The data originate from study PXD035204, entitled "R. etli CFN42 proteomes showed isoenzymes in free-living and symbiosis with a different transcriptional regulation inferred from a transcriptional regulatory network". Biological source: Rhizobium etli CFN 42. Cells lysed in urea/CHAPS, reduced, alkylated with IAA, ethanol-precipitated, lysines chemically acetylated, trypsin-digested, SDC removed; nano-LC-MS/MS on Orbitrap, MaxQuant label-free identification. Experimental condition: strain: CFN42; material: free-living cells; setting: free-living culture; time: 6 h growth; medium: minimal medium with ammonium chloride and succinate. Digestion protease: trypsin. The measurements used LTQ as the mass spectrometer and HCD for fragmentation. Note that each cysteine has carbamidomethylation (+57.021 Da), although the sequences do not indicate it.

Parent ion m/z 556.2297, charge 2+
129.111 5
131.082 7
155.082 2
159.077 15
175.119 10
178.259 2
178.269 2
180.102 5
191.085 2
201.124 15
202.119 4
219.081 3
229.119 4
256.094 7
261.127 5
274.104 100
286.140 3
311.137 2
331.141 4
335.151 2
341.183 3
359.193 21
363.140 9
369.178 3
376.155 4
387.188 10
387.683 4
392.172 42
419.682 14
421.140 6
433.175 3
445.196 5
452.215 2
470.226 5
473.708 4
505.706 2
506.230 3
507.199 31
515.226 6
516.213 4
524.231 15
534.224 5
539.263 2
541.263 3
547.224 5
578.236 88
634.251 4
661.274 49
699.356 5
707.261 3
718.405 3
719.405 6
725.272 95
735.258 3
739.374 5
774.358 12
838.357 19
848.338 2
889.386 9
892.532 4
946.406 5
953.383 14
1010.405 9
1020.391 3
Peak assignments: 131.082 -> a2; 159.077 -> b2; 175.119 -> y1; 191.085 -> M(ox)A-CO internal; 201.124 -> DI-CO internal; 219.081 -> M(ox)A internal; 229.119 -> DI internal; 256.094 -> b3-H2O; 261.127 -> IM(ox) internal; 274.104 -> b3; 286.140 -> GDI internal; 331.141 -> y6-CH4SO 2+; 335.151 -> y2; 359.193 -> a4; 363.140 -> y6 2+; 369.178 -> b4-H2O; 376.155 -> DIM(ox) internal; 387.188 -> b4; 387.683 -> y7-CH4SO 2+; 392.172 -> y3; 419.682 -> y7 2+; 433.175 -> GDIM(ox) internal; 470.226 -> b5-CH4SO; 473.708 -> y9-CH4SO 2+; 505.706 -> y9 2+; 506.230 -> a5; 507.199 -> y4; 516.213 -> b5-H2O; 524.231 -> p-CH4SO 2+; 534.224 -> b5; 541.263 -> b6-CH4SO; 547.224 -> p-H2O 2+; 578.236 -> y5; 661.274 -> y6-CH4SO; 707.261 -> y6-H2O; 725.272 -> y6; 774.358 -> y7-CH4SO; 838.357 -> y7; 889.386 -> y8-CH4SO; 946.406 -> y9-CH4SO; 953.383 -> y8; 1010.405 -> y9
Plausible peptides:
1. TGDIM(ox)ADGCR (very strong, 99%)
Modified residues: oxidation on M5
Molecular formula: C41H70N14O18S2
Calculated mass: 1110.4434 Da
Error: +1.3 ppm
Explained intensity: 89%
Backbone bonds with an ion: 9 of 9
Protein: 3-isopropylmalate dehydrogenase (leuB, Q2K2V0)
Position in protein: 341-350
Observed mass: 1110.445 Da
Order taken from the database: none